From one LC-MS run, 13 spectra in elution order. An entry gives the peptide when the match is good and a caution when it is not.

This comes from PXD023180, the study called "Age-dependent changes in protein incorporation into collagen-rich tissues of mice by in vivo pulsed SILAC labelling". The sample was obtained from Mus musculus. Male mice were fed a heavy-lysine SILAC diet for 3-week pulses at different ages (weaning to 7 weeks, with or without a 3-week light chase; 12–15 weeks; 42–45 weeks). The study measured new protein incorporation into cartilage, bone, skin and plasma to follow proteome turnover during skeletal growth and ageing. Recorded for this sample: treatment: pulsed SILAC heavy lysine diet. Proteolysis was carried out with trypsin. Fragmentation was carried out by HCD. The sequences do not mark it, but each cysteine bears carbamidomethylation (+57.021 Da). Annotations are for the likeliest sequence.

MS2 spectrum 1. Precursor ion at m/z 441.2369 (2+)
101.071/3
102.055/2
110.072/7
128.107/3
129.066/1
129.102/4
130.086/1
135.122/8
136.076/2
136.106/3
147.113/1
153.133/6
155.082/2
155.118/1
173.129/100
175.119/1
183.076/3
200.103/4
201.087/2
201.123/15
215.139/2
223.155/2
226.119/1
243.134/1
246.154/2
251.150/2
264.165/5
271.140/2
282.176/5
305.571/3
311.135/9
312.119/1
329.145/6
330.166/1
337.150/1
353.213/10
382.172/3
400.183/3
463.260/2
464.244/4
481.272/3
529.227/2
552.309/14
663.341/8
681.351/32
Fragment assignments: y1 at 153.133, y2 at 282.176, y3 at 353.213, y4 at 481.272, y5 at 552.309, y6 at 681.351, b2 at 201.123, b3 at 330.166, y1-18 at 135.122, y1-17 at 136.106, y2-18 at 264.165, y4-18 at 463.260, y4-17 at 464.244, y6-18 at 663.341, a2 at 173.129, EA-18 internal at 183.076, AQ internal at 200.103, EA internal at 201.087, LE-28 internal at 215.139, LE internal at 243.134, AQA internal at 271.140, EAQ-18 internal at 311.135, EAQ internal at 329.145, EAQA internal at 400.183, imm. Q at 101.071, imm. E at 102.055
ID: SLEAQAEK(+6.02)
ID confidence: secure
Alternatives: -

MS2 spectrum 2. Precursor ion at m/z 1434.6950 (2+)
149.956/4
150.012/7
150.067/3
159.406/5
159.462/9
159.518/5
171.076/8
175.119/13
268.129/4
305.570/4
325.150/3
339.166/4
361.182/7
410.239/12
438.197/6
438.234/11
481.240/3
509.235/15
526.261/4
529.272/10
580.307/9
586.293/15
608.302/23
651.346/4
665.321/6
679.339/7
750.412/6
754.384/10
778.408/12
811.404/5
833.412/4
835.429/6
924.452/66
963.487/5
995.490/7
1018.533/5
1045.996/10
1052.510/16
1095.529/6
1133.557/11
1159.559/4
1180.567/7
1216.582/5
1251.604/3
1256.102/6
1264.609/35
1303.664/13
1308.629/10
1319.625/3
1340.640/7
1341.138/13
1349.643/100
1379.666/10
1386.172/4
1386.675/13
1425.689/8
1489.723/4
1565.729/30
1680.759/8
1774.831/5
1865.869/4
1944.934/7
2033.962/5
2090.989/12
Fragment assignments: y1 at 175.119, y3 at 361.182, y5 at 529.272, y6 at 586.293, y8 at 754.384, y9 at 811.404, y10 at 924.452, y11 at 995.490, y12 at 1052.510, y13 at 1180.567, y14 at 1251.604, y15 at 1308.629, y16 at 1379.666, y18 at 1565.729, y19 at 1680.759, y21 at 1865.869, y23 at 2033.962, y24 at 2090.989, y24(2+) at 1045.996, y25(2+) at 1095.529, y27(2+) at 1159.559, y29(2+) at 1264.609, y31(2+) at 1349.643, b5 at 438.234, b7 at 608.302, b8 at 679.339, b9 at 778.408, b10 at 835.429, b15 at 1303.664, b17 at 1489.723, b23 at 1944.934, y29-17(2+) at 1256.102, y31-18(2+) at 1340.640, y31-17(2+) at 1341.138, a5 at 410.239, a7 at 580.307, a8 at 651.346, a9 at 750.412, precursor-18(2+) at 1425.689, P(+15.99)G internal at 171.076, P(+15.99)GP internal at 268.129, GPP(+15.99)G internal at 325.150, PP(+15.99)GA internal at 339.166, P(+15.99)GPP(+15.99)G internal at 438.197, P(+15.99)GPP(+15.99)GA internal at 509.235, PAGKDG internal at 526.261
ID: GLP(+15.99)GPP(+15.99)GAVGPAGKDGEAGAQGAP(+15.99)GPAGPAGER
ID confidence: favoured
Alternatives: -

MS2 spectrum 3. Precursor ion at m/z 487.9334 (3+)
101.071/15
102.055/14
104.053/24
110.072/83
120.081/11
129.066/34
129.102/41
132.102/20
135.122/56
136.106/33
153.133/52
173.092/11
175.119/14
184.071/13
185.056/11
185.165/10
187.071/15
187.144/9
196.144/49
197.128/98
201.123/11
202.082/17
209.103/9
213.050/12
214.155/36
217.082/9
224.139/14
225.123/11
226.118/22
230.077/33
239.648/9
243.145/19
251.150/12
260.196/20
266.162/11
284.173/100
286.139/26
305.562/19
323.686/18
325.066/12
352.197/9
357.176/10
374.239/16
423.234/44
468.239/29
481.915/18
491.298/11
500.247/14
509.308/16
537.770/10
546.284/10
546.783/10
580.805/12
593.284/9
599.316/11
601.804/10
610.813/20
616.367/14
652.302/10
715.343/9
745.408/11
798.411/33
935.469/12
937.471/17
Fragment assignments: y1 at 153.133, y2 at 284.173, y4 at 500.247, y5 at 599.316, y7 at 798.411, y8 at 935.469, y8(2+) at 468.239, y1-18 at 135.122, y1-17 at 136.106, y2-18 at 266.162, b2-18 at 224.139, b2-17 at 225.123, b5-18 at 509.308, b6-18(2+) at 323.686, b8-18(2+) at 423.234, b11-18(2+) at 580.805, a1 at 101.071, a2 at 214.155, AT internal at 173.092, VT internal at 201.123, HA internal at 209.103, TD internal at 217.082, LH internal at 251.150, TLH internal at 352.197, imm. M at 104.053, imm. H at 110.072
ID: QIATLHAQVTDMK(+6.02)
ID confidence: secure
Alternatives: -

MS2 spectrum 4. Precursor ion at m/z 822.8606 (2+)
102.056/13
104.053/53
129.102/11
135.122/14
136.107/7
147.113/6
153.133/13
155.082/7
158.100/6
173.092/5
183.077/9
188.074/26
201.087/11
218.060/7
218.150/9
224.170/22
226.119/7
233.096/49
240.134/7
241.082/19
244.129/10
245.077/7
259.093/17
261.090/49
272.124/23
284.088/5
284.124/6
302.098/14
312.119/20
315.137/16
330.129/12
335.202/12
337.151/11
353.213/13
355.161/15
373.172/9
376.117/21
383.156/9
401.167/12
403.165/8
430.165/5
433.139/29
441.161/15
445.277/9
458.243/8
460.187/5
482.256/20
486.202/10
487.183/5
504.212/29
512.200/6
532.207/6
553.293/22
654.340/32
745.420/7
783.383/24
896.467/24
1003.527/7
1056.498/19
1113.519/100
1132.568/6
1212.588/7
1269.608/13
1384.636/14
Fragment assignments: y1 at 153.133, y2 at 224.170, y3 at 353.213, y4 at 482.256, y5 at 553.293, y6 at 654.340, y7 at 783.383, y8 at 896.467, y9 at 1056.498, y10 at 1113.519, y11 at 1212.588, y12 at 1269.608, y13 at 1384.636, b2 at 261.090, b3 at 376.117, b4 at 433.139, b5 at 532.207, y1-18 at 135.122, y1-17 at 136.107, y3-18 at 335.202, a2 at 233.096, a5 at 504.212, TA-18 internal at 155.082, TA internal at 173.092, AE-18 internal at 183.077, AE internal at 201.087, GC internal at 218.060, EE-18 internal at 241.082, ED internal at 245.077, EE internal at 259.093, DGV internal at 272.124, EDG-18 internal at 284.088, EDG internal at 302.098, AEE-18 internal at 312.119, AEE internal at 330.129, EDGV internal at 401.167, CLE internal at 403.165, GCLE internal at 460.187, imm. E at 102.056, imm. M at 104.053
ID: MEDGVGCLETAEEAK(+6.02)
ID confidence: secure
Alternatives: -

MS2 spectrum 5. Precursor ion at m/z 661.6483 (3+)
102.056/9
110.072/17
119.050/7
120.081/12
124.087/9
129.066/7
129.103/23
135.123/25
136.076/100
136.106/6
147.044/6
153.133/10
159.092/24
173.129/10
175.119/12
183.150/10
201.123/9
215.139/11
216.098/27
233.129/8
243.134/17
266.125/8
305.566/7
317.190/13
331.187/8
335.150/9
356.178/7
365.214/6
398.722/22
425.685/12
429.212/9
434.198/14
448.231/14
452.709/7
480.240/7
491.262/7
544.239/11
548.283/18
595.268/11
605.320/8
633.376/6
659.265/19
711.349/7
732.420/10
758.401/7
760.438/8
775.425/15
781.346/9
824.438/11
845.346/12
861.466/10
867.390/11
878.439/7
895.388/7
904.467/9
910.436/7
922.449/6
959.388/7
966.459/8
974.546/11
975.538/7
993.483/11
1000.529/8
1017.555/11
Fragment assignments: y1 at 153.133, y3 at 429.212, y4 at 544.239, y5 at 659.265, y6 at 845.346, y7 at 959.388, y15(2+) at 910.436, y1-18 at 135.123, y1-17 at 136.106, y3-64 at 365.214, y4-64 at 480.240, y5-64 at 595.268, y6-64 at 781.346, y7-64 at 895.388, y15-64(2+) at 878.439, b12-18(2+) at 711.349, a2 at 233.129, imm. E at 102.056, imm. H at 110.072, imm. Y at 136.076, imm. W at 159.092
ID: YPIEHGIITNWDDM(+15.99)EK(+6.02)
ID confidence: probable
Alternatives: -

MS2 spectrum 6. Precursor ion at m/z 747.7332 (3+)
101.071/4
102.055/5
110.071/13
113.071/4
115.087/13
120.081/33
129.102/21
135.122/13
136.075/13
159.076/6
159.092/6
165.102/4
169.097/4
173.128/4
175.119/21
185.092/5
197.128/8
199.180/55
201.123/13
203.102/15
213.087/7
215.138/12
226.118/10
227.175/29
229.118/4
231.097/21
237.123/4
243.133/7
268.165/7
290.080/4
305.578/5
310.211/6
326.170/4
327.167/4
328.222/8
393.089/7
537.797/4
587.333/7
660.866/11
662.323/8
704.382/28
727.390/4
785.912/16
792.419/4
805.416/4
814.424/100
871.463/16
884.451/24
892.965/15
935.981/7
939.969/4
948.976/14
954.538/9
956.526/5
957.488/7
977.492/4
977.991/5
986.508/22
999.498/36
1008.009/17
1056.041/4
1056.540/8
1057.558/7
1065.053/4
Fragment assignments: y1 at 175.119, y9(2+) at 537.797, y10(2+) at 587.333, y11(2+) at 660.866, y12(2+) at 704.382, y13(2+) at 785.912, y14(2+) at 814.424, y15(2+) at 892.965, y16(2+) at 957.488, y17(2+) at 1008.009, b2 at 227.175, b3 at 328.222, y9-17 at 1057.558, y14-18(2+) at 805.416, y15-17(2+) at 884.451, y16-17(2+) at 948.976, y17-17(2+) at 999.498, y18-17(2+) at 1056.041, b3-18 at 310.211, a2 at 199.180, VT-28 internal at 173.128, TT-18 internal at 185.092, LT-18 internal at 197.128, VT internal at 201.123, TT internal at 203.102, TE-18 internal at 213.087, LT internal at 215.138, TE internal at 231.097, EI internal at 243.133, imm. E at 102.055, imm. F at 120.081, imm. Y at 136.075, y18-17(2+) M+1 at 1056.540
ID: ILTER(+0.98)GYSFVTTAEREIVR
ID confidence: probable
Alternatives: -

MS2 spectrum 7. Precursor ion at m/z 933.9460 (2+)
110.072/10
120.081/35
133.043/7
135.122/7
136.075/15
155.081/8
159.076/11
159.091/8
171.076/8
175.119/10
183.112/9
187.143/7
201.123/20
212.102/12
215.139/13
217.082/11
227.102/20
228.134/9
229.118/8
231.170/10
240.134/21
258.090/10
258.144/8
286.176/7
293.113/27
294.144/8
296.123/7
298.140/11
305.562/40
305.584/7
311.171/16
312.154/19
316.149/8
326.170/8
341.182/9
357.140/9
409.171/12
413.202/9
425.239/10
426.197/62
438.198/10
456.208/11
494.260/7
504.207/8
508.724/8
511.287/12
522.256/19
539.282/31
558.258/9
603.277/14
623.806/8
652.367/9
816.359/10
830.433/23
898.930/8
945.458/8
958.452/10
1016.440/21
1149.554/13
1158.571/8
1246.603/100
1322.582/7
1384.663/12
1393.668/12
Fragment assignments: y2 at 231.170, y8 at 830.433, y9 at 945.458, y11 at 1149.554, y12 at 1246.603, y12(2+) at 623.806, y13 at 1393.668, b2 at 159.076, b3 at 258.144, b3-18 at 240.134, b4-18 at 341.182, b5-18 at 456.208, b6-18 at 603.277, VTD-18 internal at 298.140, VTD internal at 316.149, imm. F at 120.081
ID: GTVTDFPGFDGRADAEVL
ID confidence: probable
Alternatives: -

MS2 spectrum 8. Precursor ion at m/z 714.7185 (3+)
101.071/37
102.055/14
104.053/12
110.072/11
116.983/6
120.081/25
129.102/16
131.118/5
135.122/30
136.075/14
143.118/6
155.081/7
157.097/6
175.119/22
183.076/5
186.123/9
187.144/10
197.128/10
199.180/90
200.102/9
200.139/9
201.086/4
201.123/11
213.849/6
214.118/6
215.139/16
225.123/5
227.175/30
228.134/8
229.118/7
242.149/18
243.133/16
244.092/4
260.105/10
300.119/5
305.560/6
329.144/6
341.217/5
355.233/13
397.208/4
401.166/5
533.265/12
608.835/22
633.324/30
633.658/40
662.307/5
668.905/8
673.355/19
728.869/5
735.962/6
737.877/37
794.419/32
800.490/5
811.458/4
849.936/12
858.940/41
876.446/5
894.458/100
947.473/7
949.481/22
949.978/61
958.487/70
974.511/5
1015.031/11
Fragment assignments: y1 at 175.119, y4 at 533.265, y5 at 662.307, y7 at 876.446, y8 at 947.473, y10(2+) at 608.835, y11(2+) at 673.355, y12(2+) at 737.877, y13(2+) at 794.419, y14(2+) at 858.940, y15(2+) at 894.458, y16(2+) at 958.487, y17(2+) at 1015.031, b2 at 227.175, b3 at 355.233, y12-18(2+) at 728.869, y14-18(2+) at 849.936, y16-18(2+) at 949.481, y16-17(2+) at 949.978, a2 at 199.180, AE-18 internal at 183.076, TL-28 internal at 187.144, TL-18 internal at 197.128, QA internal at 200.102, AE internal at 201.086, TL internal at 215.139, EI-18 internal at 225.123, LQ internal at 242.149, EI internal at 243.133, QAE internal at 329.144, imm. Q at 101.071, imm. E at 102.055
ID: LLQAEIEELRATLEQTER
ID confidence: secure
Alternatives: -

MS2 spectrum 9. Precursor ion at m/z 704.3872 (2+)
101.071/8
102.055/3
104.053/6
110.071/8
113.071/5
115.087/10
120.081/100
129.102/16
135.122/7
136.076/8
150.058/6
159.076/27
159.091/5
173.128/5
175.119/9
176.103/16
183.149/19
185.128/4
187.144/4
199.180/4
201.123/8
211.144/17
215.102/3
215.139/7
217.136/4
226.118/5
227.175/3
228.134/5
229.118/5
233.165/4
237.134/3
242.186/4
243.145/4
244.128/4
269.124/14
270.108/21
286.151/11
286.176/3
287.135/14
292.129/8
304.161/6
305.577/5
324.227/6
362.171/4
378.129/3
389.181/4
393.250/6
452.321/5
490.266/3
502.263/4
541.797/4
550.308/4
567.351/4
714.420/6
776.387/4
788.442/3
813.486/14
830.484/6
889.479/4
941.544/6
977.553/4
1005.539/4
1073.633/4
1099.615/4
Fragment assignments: y1 at 176.103, y2 at 304.161, b3 at 292.129, b4 at 389.181, b5 at 502.263, b9 at 1005.539, y1-17 at 159.076, y2-18 at 286.151, y2-17 at 287.135, y6-17 at 776.387, y7-17 at 889.479, y9-17 at 1099.615, PLL internal at 324.227, DFV internal at 362.171, PLLK internal at 452.321, KDFV internal at 490.266, PLLKD internal at 567.351, PLLKDF internal at 714.420, imm. Q at 101.071, imm. F at 120.081
ID: SGFPLLKDFVQR(+0.98)
ID confidence: probable
Alternatives: -

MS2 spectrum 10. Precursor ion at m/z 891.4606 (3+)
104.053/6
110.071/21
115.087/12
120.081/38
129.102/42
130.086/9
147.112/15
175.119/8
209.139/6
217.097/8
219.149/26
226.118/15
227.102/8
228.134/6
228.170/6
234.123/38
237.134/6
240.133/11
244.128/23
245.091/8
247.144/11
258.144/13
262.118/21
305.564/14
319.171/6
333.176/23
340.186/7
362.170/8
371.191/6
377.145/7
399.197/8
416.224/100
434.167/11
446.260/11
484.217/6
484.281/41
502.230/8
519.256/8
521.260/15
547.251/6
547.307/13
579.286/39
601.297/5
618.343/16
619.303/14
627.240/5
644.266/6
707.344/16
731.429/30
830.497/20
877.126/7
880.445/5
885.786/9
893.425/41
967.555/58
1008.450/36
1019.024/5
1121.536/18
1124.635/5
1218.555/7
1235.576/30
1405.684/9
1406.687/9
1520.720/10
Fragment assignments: y1 at 147.112, y3 at 333.176, y4 at 446.260, y5 at 547.307, y6 at 618.343, y7 at 731.429, y8 at 830.497, y9 at 967.555, y9(2+) at 484.281, y10 at 1124.635, b2 at 247.144, b3 at 362.170, b5 at 619.303, b12 at 1235.576, y1-18 at 129.102, y1-17 at 130.086, y2-18 at 258.144, b5-18 at 601.297, a2 at 219.149, precursor-17(3+) at 885.786, HV-28 internal at 209.139, HV internal at 237.134, DK internal at 244.128, GAEL internal at 371.191, imm. M at 104.053, imm. H at 110.071, imm. F at 120.081
ID: VFDKEGNGTVMGAELR(+0.98)HVLATLGEK
ID confidence: probable
Alternatives: -

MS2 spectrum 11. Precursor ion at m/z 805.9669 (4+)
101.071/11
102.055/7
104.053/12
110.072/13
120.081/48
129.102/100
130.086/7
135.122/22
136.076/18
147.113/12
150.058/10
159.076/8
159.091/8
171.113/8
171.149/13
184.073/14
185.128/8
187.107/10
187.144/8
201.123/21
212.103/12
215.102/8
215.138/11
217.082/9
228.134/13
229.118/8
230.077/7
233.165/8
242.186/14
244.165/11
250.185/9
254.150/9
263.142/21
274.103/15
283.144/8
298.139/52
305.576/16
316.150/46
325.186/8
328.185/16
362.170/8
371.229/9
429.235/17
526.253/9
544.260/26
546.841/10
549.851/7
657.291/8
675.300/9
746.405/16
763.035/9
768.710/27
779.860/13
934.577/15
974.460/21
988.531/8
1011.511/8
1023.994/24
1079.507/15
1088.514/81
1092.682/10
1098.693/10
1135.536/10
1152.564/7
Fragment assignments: no assignments
ID: no peptide assigned

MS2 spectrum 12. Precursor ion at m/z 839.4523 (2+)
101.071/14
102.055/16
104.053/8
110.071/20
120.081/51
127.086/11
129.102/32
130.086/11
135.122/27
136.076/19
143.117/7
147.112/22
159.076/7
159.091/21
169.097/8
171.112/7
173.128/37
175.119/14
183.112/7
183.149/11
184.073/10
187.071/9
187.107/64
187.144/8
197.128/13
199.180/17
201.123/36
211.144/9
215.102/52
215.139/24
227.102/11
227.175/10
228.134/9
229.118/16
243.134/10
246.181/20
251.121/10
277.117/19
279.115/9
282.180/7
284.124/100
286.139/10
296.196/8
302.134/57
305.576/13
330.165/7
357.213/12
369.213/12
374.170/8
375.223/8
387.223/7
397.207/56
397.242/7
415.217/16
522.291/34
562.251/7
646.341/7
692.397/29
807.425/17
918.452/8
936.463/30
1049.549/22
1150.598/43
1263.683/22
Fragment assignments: y1 at 147.112, y2 at 246.181, y3 at 375.223, y4 at 522.291, y6 at 692.397, y7 at 807.425, y8 at 936.463, y9 at 1049.549, y10 at 1150.598, y11 at 1263.683, b2 at 215.102, b3 at 302.134, b4 at 415.217, y1-18 at 129.102, y1-17 at 130.086, y3-18 at 357.213, y8-18 at 918.452, b3-18 at 284.124, b4-18 at 397.207, a2 at 187.107, a4 at 387.223, GI-28 internal at 143.117, GI internal at 171.112, SI-28 internal at 173.128, SI-18 internal at 183.112, LT-28 internal at 187.144, LT-18 internal at 197.128, IL-28 internal at 199.180, SI internal at 201.123, LT internal at 215.139, IL internal at 227.175, EV internal at 229.118, IE internal at 243.134, FE internal at 277.117, DGI internal at 286.139, imm. E at 102.055, imm. F at 120.081
ID: DVSILTIEDGIFEVK
ID confidence: secure
Alternatives: -

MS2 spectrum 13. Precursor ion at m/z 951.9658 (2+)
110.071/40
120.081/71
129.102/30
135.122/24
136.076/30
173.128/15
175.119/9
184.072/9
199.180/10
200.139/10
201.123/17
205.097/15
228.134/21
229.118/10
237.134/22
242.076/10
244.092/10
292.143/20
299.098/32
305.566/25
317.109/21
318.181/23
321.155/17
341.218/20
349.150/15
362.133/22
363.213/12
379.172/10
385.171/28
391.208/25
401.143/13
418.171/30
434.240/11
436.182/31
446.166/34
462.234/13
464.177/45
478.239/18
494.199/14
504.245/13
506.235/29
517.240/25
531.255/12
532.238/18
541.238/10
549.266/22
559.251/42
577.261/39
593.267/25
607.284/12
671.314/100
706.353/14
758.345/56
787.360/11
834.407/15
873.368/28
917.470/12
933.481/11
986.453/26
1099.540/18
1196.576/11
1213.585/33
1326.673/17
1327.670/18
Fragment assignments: y4 at 517.240, y6 at 671.314, y7 at 758.345, y8 at 873.368, y9 at 986.453, y10 at 1099.540, y11 at 1213.585, y12 at 1326.673, b4 at 317.109, b5 at 464.177, b6 at 577.261, b9 at 917.470, b3-18 at 242.076, b4-18 at 299.098, b5-18 at 446.166, b6-18 at 559.251, b8-17 at 787.360, a5 at 436.182, a6 at 549.266, IN-28 internal at 200.139, ID-28 internal at 201.123, GF internal at 205.097, IN internal at 228.134, ID internal at 229.118, HV internal at 237.134, PGH internal at 292.143, GFL internal at 318.181, LIN internal at 341.218, GSGF internal at 349.150, SPGH internal at 379.172, PGHV internal at 391.208, PGHVD internal at 506.235, imm. H at 110.071, imm. F at 120.081, y12 M+1 at 1327.670
ID: DGSGFLINLIDSPGHVDF
ID confidence: secure
Alternatives: -